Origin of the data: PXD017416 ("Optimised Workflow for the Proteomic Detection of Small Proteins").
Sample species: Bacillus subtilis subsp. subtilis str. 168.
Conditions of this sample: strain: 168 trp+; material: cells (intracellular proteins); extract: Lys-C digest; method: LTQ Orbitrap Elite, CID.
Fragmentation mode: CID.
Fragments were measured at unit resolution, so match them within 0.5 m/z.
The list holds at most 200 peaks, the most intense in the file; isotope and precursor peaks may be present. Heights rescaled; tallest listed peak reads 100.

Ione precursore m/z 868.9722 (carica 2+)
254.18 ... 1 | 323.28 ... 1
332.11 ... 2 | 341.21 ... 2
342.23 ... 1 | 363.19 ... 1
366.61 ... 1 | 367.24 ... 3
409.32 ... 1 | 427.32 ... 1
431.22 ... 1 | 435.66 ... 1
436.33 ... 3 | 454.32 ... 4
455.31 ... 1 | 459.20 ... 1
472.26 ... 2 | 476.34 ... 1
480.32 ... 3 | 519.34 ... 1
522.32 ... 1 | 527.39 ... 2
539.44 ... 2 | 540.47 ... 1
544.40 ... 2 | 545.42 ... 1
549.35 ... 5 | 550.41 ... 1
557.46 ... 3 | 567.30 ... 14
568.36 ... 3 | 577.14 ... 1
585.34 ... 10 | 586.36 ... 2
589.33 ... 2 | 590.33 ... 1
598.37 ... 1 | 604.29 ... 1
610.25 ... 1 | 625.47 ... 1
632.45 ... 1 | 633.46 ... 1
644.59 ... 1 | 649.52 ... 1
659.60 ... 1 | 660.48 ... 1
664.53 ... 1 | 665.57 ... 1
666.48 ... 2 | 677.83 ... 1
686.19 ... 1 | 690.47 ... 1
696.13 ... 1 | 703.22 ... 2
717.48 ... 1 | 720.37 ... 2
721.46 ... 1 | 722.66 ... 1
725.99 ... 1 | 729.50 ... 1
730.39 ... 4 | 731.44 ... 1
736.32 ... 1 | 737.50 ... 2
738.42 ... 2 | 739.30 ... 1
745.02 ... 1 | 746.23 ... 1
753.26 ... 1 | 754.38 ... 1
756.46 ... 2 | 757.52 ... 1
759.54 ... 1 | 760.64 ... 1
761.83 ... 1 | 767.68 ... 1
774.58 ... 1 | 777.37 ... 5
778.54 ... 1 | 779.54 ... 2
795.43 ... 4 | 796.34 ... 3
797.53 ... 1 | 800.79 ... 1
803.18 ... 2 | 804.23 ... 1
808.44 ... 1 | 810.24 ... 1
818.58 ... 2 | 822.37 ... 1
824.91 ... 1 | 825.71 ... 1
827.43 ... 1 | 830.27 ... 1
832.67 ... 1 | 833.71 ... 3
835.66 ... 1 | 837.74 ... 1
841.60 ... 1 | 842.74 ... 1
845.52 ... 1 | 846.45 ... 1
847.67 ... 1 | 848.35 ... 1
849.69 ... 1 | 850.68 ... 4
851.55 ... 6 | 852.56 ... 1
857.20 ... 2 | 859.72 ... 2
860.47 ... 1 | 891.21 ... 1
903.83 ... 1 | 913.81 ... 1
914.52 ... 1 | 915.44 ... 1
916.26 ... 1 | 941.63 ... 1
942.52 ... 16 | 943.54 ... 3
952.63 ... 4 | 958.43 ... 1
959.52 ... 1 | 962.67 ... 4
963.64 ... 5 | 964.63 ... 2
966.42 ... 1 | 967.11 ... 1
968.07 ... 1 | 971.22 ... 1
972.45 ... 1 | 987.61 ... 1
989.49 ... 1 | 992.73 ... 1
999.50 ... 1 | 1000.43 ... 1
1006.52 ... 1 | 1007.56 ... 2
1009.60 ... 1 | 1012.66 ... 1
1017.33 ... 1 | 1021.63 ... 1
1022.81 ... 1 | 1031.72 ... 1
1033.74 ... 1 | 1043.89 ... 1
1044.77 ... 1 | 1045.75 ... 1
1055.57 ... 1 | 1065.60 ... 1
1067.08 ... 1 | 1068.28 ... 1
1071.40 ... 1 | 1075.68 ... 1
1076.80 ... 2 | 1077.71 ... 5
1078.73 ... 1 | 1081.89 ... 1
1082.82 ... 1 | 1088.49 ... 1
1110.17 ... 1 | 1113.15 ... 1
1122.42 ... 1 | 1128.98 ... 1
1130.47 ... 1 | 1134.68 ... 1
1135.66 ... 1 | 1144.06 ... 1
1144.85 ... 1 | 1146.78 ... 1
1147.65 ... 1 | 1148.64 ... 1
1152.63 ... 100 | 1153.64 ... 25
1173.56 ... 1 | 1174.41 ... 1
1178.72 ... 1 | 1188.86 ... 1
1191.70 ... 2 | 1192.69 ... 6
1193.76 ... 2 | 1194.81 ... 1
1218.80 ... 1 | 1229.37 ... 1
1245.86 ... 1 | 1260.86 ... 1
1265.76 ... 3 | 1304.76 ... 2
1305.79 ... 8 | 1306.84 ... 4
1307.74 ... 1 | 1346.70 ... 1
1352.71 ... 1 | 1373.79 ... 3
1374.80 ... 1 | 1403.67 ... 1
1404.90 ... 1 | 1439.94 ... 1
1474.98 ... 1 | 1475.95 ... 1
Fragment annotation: 367.24 b4-H2O | 454.32 b5-H2O | 455.31 b5-H2O 13C | 472.26 b5 | 557.46 a6 | 567.30 b6-H2O | 568.36 b6-H2O 13C | 585.34 b6 | 586.36 b6 13C | 720.37 y13²⁺ | 730.39 y6 | 731.44 y6 13C | 795.43 b8 | 833.71 y15²⁺ | 942.52 y8 | 943.54 y8 13C | 1007.56 b10 | 1152.63 y10 | 1153.64 y10 13C | 1265.76 y11
Likeliest peptide: ALLSSIPIPDPELEDK, firm, 99%
Mods: none
Precursor error: +3.1 ppm
Protein match: Putative oligopeptide transport ATP-binding protein YkfD (ykfD, C0SP98)
Location: 250-265
Species: Bacillus subtilis
Observed mass: 1735.930 Da
Order not fixed by the main ion series: P7-I8, P9-D10, P11-K16